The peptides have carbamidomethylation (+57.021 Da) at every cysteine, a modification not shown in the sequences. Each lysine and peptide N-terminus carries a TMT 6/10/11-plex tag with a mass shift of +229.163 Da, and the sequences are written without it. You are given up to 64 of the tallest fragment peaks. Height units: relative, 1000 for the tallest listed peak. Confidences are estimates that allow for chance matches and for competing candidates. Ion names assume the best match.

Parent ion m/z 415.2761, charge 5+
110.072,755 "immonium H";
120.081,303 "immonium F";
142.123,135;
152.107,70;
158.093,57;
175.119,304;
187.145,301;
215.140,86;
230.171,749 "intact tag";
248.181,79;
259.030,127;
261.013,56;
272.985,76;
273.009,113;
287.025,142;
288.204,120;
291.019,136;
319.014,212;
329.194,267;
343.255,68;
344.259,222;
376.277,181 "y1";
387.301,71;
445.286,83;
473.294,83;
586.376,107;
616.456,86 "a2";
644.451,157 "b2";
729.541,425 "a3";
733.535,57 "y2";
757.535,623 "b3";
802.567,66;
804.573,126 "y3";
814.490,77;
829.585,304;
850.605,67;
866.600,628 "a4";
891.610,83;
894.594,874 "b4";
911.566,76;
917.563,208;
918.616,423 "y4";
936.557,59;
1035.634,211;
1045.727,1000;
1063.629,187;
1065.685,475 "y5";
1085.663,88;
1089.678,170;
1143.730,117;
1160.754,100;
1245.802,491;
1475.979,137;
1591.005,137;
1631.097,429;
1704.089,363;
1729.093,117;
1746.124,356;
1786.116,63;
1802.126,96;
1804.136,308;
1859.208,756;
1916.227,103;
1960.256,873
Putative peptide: GKLHIFNAKK
Match confidence: 0.99
Error: -0.0 ppm | Intensity explained: 37% | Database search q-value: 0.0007 | Precursor neutral mass: 2071.344 Da | Order not shown by the fragments: G1-K2

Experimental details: Sample source (organism): Homo sapiens. Sample details: strain: iPSC line with NKX2-1 GFP and SFTPC tdTomato reporters; material: iPSC-derived alveolar epithelial type 2 cells; genotype: doxycycline-inducible KRAS G12D in AAVS1; extract: whole proteome; tmt mix: doxycycline vs vehicle. Proteins were cut into peptides with trypsin. Analysis was carried out on Q Exactive HF-X. Charge deconvolution was applied to those fragments whose charge was readable.